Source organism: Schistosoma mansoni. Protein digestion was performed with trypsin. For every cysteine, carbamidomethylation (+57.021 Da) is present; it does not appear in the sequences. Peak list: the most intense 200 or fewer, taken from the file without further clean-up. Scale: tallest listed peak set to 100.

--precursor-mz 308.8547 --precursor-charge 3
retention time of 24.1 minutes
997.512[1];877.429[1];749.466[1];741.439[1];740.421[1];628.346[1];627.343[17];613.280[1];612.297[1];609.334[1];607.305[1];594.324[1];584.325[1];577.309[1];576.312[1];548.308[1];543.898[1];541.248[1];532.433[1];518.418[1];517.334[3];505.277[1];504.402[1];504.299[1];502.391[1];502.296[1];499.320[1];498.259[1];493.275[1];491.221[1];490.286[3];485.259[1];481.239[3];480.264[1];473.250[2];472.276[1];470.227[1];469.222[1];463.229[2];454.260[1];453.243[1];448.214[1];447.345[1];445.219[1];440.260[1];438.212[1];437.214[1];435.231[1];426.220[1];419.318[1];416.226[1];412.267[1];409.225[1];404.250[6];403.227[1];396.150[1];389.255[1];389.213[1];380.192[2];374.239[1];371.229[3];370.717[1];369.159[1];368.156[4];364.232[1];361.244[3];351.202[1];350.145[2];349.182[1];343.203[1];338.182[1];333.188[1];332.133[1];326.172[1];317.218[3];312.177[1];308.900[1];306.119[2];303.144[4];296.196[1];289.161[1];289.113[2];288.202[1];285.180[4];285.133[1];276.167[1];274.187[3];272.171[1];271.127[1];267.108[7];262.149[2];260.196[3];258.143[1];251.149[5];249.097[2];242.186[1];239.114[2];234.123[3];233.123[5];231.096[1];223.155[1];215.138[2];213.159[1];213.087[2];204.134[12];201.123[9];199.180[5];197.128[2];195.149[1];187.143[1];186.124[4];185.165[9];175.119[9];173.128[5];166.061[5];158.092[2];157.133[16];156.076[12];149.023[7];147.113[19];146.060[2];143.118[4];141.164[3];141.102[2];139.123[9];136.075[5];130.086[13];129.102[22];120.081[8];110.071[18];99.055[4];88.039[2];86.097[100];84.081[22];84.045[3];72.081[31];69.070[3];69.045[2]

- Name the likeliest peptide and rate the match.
  AIIHETLK
Chance of being right: 98%

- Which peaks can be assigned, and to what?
  y1+ 147.113, y2+ 260.196, y3+ 361.244, y4+ 490.286, y5+ 627.343, y6+ 740.421, y6++ 370.717, y1-H2O+ 129.102, y1-NH3+ 130.086, y2-H2O+ 242.186, y4-H2O+ 472.276, y5-H2O+ 609.334, a2+ 157.133, TL-CO internal 187.143, TL-H2O internal 197.128, ET-H2O internal 213.087, TL internal 215.138, IH-CO internal 223.155, ET internal 231.096, HE-CO internal 239.114, HE-H2O internal 249.097, IH internal 251.149, HE internal 267.108, HET-H2O internal 350.145, IIH internal 364.232, HET internal 368.156, IHE internal 380.192, IHET internal 481.239, IIHE internal 493.275, immonium E-H2O 84.045, immonium K-NH3 84.081, immonium L/I 86.097, immonium H 110.071, HET internal 13C 369.159, y5+ 13C 628.346

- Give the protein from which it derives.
  Tetraspanin (A0A3Q0KGQ8), residues 89 to 96.